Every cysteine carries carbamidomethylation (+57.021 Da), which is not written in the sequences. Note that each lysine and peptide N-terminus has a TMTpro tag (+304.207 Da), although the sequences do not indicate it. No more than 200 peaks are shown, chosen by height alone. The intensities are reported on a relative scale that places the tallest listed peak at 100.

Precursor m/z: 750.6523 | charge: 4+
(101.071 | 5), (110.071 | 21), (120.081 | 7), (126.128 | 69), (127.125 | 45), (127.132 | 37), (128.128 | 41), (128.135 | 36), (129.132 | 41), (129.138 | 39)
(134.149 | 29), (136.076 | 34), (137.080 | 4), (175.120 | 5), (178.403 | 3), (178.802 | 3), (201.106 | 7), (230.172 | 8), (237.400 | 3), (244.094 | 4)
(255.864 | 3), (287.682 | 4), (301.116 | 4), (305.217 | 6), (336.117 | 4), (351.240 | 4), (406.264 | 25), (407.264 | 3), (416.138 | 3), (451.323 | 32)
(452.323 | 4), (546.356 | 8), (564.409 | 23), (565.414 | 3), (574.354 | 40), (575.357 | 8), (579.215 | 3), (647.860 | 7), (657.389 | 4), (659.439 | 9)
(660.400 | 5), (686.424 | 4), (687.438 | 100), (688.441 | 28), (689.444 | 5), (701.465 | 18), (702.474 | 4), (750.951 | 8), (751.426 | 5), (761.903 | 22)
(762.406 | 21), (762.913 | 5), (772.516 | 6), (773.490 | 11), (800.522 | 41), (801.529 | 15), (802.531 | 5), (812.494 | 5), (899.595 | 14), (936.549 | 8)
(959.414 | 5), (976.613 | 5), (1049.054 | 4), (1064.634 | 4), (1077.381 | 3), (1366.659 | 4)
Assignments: 451.32 is y1+ +K; 564.41 is y2+ +L; 701.47 is y3+ +H; 351.24 is y3++; 647.86 is y9++; 761.90 is y11++ +PM; 406.26 is b1+ +T; 574.35 is b3+ +PA; 687.44 is b4+ +L; 800.52 is b5+ +I; 899.60 is b6+ +V; 812.49 is y4-NH3+; 546.36 is a3+; 659.44 is a4+; 244.09 is int(DQ); 301.12 is int(GDQ); 101.07 is Q immonium; 110.07 is H immonium; 120.08 is F immonium; 136.08 is Y immonium; 305.22 is whole tag; 126.13 is reporter; 127.13 is reporter; 127.13 is reporter; 128.13 is reporter; 128.14 is reporter; 129.13 is reporter; 129.14 is reporter; 134.15 is reporter; 137.08 is Y immonium 13C; 407.26 is b1+ 13C; 452.32 is y1+ 13C; 565.41 is y2+ 13C; 575.36 is b3+ 13C; 688.44 is b4+ 13C; 689.44 is b4+ 13C2; 702.47 is y3+ 13C; 762.41 is y11++ 13C; 762.91 is y11++ 13C2; 801.53 is b5+ 13C; 802.53 is b5+ 13C2
Rank 1: TPALIVYGDQDPMGSSSFQHLK (prob. 0.90)
Formula: C122[13C]14H213N29[15N]4O40S; Calculated monoisotopic mass: 2998.5719 Da; Precursor mass error: +2.7 ppm; Cleavages seen: 10 of 21; From protein: Putative protein-lysine deacylase ABHD14B (Abhd14b, Q8VCR7); Location: 152-173; Species: Mus musculus

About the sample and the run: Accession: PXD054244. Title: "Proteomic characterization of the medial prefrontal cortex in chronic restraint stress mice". Sample species: Mus musculus. Sample details: material: medial prefrontal cortex. Digestion was done with trypsin. Instrument | Orbitrap Fusion Lumos.